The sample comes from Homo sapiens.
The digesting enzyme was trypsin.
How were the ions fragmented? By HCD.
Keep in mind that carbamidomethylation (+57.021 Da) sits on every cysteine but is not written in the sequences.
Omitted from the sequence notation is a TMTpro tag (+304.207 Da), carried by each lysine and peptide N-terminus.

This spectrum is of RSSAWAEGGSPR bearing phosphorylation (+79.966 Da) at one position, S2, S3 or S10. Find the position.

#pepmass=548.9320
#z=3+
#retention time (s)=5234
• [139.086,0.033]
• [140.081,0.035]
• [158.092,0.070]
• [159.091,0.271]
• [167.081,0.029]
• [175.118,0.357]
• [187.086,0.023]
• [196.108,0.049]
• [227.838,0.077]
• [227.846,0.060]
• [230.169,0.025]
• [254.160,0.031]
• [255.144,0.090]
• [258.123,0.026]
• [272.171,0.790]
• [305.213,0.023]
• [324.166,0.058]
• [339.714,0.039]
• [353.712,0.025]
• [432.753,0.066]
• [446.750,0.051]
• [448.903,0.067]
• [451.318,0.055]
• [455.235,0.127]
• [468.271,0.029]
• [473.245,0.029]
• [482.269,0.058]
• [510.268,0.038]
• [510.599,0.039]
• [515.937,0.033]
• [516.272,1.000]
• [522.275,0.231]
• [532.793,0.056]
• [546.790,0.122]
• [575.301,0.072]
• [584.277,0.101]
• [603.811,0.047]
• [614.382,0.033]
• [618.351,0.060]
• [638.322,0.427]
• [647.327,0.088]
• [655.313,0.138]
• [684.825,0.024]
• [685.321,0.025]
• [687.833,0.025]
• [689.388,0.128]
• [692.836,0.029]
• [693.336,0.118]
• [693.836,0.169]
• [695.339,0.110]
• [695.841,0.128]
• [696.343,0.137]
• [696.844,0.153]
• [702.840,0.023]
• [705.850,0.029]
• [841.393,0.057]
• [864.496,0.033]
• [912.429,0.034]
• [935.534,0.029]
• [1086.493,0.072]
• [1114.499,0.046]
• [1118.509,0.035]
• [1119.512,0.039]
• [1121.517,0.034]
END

The ion evidence from b_6++ at 482.269, b_7++ at 546.790 and b_8++ at 575.301 matches a modified S10 and not a modification on S3. Modification at S10 explains b_6++ at 482.269, b_7++ at 546.790 and b_8++ at 575.301; modification at S2 does not. The modified site is S10, giving RSSAWAEGGS(ph)PR.

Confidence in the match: confident, 99%
What each peak is:
158.092	y_1-NH3
159.091	Imm-W
175.118	y_1
254.160	y_2-H2O
255.144	y_2-NH3
258.123	int. AW
272.171	y_2
305.213	intact tag
353.712	b_4++
446.750	b_5++
455.235	y_5-H3PO4
482.269	b_6++
516.272	precursor-H3PO4+++
546.790	b_7++
575.301	b_8++
584.277	y_6-H3PO4
603.811	b_9++
618.351	b_3-NH3
638.322	b_10-H3PO4++
655.313	y_7-H3PO4
689.388	b_4-NH3
841.393	y_8-H3PO4
912.429	y_9-H3PO4
1086.493	y_11-H3PO4